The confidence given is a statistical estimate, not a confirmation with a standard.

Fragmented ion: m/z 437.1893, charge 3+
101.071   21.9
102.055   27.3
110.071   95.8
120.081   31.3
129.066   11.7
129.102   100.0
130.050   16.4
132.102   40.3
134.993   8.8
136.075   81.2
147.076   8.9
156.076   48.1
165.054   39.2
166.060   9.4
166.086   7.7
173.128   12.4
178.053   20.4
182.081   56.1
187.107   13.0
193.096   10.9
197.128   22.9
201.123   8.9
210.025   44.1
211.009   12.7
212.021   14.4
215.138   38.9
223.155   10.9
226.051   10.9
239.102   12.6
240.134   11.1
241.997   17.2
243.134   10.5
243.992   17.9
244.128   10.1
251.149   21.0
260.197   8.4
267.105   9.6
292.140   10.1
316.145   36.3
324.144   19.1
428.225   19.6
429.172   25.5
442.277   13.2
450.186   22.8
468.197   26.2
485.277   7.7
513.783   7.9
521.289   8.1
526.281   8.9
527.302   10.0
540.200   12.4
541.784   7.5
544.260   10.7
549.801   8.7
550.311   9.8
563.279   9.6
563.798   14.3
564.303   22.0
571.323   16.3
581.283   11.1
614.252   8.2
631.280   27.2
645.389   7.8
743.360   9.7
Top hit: HWGSLDGQGSEH
Match confidence: 0.99
Alternative assignments: -
Modified residues: none; Explained intensity: 29%; Bond coverage: 6 of 11; Source protein: Carbonic anhydrase 2 (CA2, P00918); Location: 96-107; Order not fixed by the main ion series: H1-W2, G3-S4, G7-Q8, G9-E11
Marked peaks: 101.07 [Q immonium], 102.06 [E immonium], 110.07 [H immonium], 156.08 [y1], 182.08 [b3-H2O²⁺], 267.11 [y2-H2O], 324.14 [b2], 429.17 [y4], 450.19 [b4-H2O], 468.20 [b4], 540.20 [y5-NH3], 581.28 [b5], 614.25 [y6]

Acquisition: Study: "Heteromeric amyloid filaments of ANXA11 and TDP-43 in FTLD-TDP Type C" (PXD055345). The origin of the sample is Homo sapiens. Recorded for this sample: material: prefrontal cortex, sarkosyl-insoluble filament extract; clinical group: FTLD-TDP type C; extract: sarkosyl-insoluble, chymotrypsin digest; fraction: 1. The peptides result from digestion with chymotrypsin. These are HCD spectra acquired on Q Exactive Plus.